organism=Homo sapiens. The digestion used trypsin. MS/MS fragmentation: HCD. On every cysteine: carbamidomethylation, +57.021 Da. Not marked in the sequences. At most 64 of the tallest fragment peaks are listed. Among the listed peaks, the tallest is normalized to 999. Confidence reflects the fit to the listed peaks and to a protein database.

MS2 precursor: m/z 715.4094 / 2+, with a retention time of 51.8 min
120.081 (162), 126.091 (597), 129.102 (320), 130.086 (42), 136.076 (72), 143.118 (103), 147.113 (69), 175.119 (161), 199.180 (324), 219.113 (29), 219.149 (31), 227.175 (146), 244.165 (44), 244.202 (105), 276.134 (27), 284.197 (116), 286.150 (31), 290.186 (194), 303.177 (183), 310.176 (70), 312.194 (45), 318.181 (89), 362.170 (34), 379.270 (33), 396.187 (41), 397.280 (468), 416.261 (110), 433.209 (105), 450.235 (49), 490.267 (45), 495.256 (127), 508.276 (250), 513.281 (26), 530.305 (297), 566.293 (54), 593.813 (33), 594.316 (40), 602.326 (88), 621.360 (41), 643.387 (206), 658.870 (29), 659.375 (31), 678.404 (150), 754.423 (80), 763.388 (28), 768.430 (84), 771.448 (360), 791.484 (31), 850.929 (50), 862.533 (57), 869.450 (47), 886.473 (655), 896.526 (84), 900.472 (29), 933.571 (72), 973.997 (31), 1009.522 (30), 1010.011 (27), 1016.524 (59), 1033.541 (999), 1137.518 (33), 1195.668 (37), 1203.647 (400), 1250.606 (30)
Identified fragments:
120.081,Imm-F
126.091,Imm-K(ac)-NH3
143.118,Imm-K(ac)
175.119,y1
199.180,a2
227.175,b2
284.197,internal-LK[Acetyl]
286.150,y2-NH3
290.186,internal-K[Acetyl]F-CO
303.177,y2
318.181,internal-K[Acetyl]F
379.270,b3-H2O
397.280,b3
416.261,y3
433.209,internal-K[Acetyl]FD
513.281,y4-NH3
530.305,y4
593.813,y9-NH3^2+
594.316,y9-NH3^2+ M+1
602.326,y9^2+
643.387,y5
658.870,y10^2+
659.375,b5
754.423,y6-NH3
771.448,y6
869.450,y7-NH3
886.473,y7
1016.524,y8-NH3
1033.541,y8
1203.647,y9
Proposed peptide: LLK[Acetyl]FDQLNIQR
P(correct): 99%
Elemental formula: C65H108N18O18; Calculated mass: 1428.8089 Da; Precursor mass error: -3.3 ppm; Protein's organism: Homo sapiens; Precursor neutral mass: 1428.804 Da